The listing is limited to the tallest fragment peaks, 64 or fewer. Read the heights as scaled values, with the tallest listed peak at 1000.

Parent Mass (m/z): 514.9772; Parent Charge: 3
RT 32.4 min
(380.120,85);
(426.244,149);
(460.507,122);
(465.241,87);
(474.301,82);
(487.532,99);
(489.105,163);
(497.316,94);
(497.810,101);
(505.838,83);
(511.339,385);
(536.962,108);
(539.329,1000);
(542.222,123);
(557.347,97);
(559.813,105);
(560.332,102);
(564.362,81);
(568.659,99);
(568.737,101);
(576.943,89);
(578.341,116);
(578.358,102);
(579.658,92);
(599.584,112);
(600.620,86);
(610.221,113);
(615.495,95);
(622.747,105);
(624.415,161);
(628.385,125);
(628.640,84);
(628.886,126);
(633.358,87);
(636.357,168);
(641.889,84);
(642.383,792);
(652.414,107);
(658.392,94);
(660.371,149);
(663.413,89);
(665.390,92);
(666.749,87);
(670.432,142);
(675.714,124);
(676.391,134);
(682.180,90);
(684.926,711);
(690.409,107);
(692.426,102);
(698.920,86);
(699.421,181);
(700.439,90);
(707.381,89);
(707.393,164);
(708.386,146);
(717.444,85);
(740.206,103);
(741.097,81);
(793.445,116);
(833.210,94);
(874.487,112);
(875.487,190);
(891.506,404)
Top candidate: RTPALIALRYQLQ - almost certain
Calculated monoisotopic mass: 1541.9042 Da; Cleavages seen: 7 of 12; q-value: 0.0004; Residues whose order the peaks leave open: R1-A4, A7-L8, R9-Y10
Annotation: 426.244: b4, 539.329: b5, 578.358: b10(2+), 624.415: a6, 642.383: b11(2+), 652.414: b6, 690.409: b12-NH3(2+), 698.920: b12(2+), 707.381: y5, 874.487: y7-NH3, 891.506: y7

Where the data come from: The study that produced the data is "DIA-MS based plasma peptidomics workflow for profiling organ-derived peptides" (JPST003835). The sample was obtained from Mus musculus. Sample details: material: liver; extract: endogenous peptide extract. Digestion enzyme: none used. The instrument in this experiment was timsTOF HT.